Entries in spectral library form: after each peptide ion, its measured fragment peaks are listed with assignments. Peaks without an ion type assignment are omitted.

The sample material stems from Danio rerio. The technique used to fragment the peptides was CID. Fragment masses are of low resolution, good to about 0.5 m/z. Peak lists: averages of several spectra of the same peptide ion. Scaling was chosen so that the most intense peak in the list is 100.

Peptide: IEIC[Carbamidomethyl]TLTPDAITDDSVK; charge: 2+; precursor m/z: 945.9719
mz 599.40 intensity 10.84 (b5-18); mz 617.40 intensity 5.54 (b5); mz 664.40 intensity 12.08 (y6)
mz 712.60 intensity 9.39 (b6-18); mz 730.40 intensity 8.86 (b6); mz 768.60 intensity 7.04 (y14^2)
mz 777.40 intensity 6.16 (y7); mz 813.40 intensity 24.10 (b7-18); mz 814.60 intensity 8.72 (b7-18 M+1)
mz 825.00 intensity 5.32 (y15^2); mz 848.40 intensity 6.98 (y8); mz 937.00 intensity 19.38 (p-18^2)
mz 1060.60 intensity 100.00 (y10); mz 1061.60 intensity 54.83 (y10 M+1); mz 1161.60 intensity 55.03 (y11)
mz 1162.60 intensity 37.92 (y11 M+1); mz 1274.60 intensity 6.86 (y12); mz 1375.80 intensity 6.66 (y13)
ID confidence: near certain, 99%

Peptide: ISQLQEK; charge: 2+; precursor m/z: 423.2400
mz 173.00 intensity 16.61 (a2); mz 201.00 intensity 30.91 (b2); mz 276.20 intensity 9.12 (y2)
mz 311.20 intensity 7.18 (b3-18); mz 314.20 intensity 22.35 (y5-18^2); mz 323.20 intensity 12.52 (y5^2)
mz 329.20 intensity 9.24 (b3); mz 366.80 intensity 5.49 (y6^2); mz 386.20 intensity 7.43 (y3-18)
mz 404.20 intensity 17.11 (y3); mz 414.20 intensity 73.29 (p-18^2); mz 442.40 intensity 6.69 (b4)
mz 517.40 intensity 43.29 (y4); mz 518.40 intensity 11.23 (y4 M+1); mz 570.40 intensity 5.51 (b5)
mz 627.40 intensity 9.50 (y5-18); mz 628.40 intensity 18.92 (y5-17); mz 629.40 intensity 6.26 (y5-17 M+1)
mz 645.40 intensity 100.00 (y5); mz 646.40 intensity 29.86 (y5 M+1); mz 714.40 intensity 9.01 (y6-18)
mz 715.40 intensity 9.72 (y6-17); mz 732.40 intensity 65.48 (y6); mz 733.40 intensity 24.00 (y6 M+1)
ID confidence: near certain, 99%